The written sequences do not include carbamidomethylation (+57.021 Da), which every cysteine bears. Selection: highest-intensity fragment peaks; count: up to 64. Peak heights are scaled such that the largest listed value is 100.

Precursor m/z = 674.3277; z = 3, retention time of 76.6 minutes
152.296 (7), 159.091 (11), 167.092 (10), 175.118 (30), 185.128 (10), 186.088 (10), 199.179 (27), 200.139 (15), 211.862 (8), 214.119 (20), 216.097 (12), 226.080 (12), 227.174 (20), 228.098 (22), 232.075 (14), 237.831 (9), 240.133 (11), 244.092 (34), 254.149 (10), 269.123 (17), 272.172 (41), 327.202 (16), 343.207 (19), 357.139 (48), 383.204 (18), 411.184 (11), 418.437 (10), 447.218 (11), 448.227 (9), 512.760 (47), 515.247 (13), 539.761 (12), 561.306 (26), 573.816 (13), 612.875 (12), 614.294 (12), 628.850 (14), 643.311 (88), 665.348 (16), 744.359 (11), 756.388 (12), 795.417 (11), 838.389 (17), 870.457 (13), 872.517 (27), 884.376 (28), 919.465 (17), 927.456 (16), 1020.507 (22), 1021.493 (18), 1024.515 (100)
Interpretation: (ac)-ANEVNANELPGNIGAGDAPR
Chance of being right: 0.99
PTMs: acetylation on the N-terminus
Elemental formula: C83H133N27O32
Calculated monoisotopic mass: 2019.9610 Da
Precursor mass error: +0.1 ppm
Intensity explained: 55%
Labelled peaks:
175.118	y1
272.172	y2
343.207	y3
515.247	y5
643.311	y7
756.388	y8
927.456	y10
1024.515	y11
512.760	y11(2+)
228.098	b2
357.139	b3
884.376	b8
186.088	internal-NA
214.119	internal-VN
216.097	internal-NE-CO
226.080	internal-NE-H2O
244.092	internal-NE
269.123	internal-PGN

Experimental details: Organism: Arabidopsis thaliana. Proteins were proteolysed with trypsin.